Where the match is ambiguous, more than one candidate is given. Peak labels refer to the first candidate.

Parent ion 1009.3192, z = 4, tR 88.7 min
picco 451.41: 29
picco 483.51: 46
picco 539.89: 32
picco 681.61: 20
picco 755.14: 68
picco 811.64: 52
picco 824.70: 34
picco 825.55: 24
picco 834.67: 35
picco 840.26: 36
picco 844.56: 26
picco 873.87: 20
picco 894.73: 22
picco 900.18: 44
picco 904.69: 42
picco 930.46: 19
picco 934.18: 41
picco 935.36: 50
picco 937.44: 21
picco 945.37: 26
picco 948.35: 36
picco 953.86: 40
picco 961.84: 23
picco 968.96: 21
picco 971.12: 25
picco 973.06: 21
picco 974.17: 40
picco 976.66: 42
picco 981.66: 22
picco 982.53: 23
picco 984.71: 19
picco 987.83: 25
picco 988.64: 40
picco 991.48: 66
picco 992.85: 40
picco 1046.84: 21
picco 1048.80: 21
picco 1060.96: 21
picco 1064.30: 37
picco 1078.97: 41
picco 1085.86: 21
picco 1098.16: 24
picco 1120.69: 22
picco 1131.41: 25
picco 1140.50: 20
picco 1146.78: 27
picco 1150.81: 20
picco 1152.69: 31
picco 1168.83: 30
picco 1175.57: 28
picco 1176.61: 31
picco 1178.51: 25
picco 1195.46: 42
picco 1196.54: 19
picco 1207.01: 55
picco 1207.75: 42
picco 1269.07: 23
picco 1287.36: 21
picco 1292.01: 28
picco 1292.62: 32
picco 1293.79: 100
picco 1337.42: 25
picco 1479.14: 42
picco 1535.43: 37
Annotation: 451.41 is y1, 844.56 is y4, 991.48 is y5, 1120.69 is y6, 834.67 is y8++, 1178.51 is y15++, 1207.01 is y16++, 1337.42 is y18++, 953.86 is y20+++, 1479.14 is y21++, 1535.43 is y22++, 483.51 is b3++, 539.89 is b4++, 681.61 is b7++, 755.14 is b8++, 811.64 is b9++, 840.26 is b10++, 904.69 is b11++, 948.35 is b12++, 934.18 is b18+++, 1064.30 is b21+++, 1098.16 is b22+++, 1152.69 is b23+++, 1195.46 is b24+++
Likeliest peptide: (tmtpro)-K(tmtpro)IDIPSVFIGESSANSLK(tmtpro)DEFTYEK(tmtpro) (prob. 99%)
Molecular formula: C159[13C]28H297N33[15N]8O55 | Theoretical neutral mass: 4033.2406 Da | Precursor mass error: +1.8 ppm | Bond coverage: 17 of 24 | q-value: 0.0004 | Residues whose order the peaks leave open: K1-D3, S6-V7, S13-L17

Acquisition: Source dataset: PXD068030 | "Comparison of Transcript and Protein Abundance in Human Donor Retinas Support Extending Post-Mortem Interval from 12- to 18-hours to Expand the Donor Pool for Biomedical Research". The sample material stems from Homo sapiens. The sample: material: retina (macular punch inferior to fovea); mixed in multiplex: post-mortem interval 12 h and 18 h, 7 donors; fraction: high pH fraction 34% acetonitrile. Digestion protease: trypsin. Instrument and fragmentation method: Orbitrap Eclipse, CID. Fragment m/z values are accurate only to about 0.5.